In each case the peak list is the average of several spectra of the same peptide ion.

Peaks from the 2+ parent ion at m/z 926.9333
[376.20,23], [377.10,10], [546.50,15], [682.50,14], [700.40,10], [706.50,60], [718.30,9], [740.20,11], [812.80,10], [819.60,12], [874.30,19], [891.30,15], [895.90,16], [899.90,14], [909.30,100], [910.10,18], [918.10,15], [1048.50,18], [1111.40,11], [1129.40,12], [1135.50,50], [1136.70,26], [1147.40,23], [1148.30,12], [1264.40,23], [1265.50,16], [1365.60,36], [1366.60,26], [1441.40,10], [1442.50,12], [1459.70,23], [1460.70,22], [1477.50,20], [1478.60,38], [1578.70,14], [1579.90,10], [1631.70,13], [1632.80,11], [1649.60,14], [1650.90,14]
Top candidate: STADLTESDNIC[+57.0215]GLTAGK
ID confidence: 99%
Share of listed intensity explained: 67% | Protein match: Uncharacterized serine-rich protein C18E5.07 (SPBC18E5.07, O94497) | Location: 275-292 | Taxon: Schizosaccharomyces pombe | Order taken from the database: S1-D4, D9-N10, G13-L14, G17-K18
Peaks accounted for:
mz,ion
376.20,y4
546.50,y6
700.40,b7-H2O
706.50,y7
718.30,b7
740.20,y14²⁺
819.60,y8
918.10,prec-H2O²⁺
1048.50,y10
1129.40,b11-H2O
1135.50,y11
1136.70,y11 iso1
1147.40,b11
1148.30,b11 iso1
1264.40,y12
1265.50,y12 iso1
1365.60,y13
1366.60,y13 iso1
1459.70,b14-H2O
1460.70,b14-H2O iso1
1477.50,b14
1478.60,y14
1578.70,b15
1631.70,b16-H2O
1632.80,b16-H2O iso1
1649.60,b16

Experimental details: Sample species: Schizosaccharomyces pombe. For these spectra the fragmentation method was CID. The fragment scans are low resolution (about ±0.5 m/z).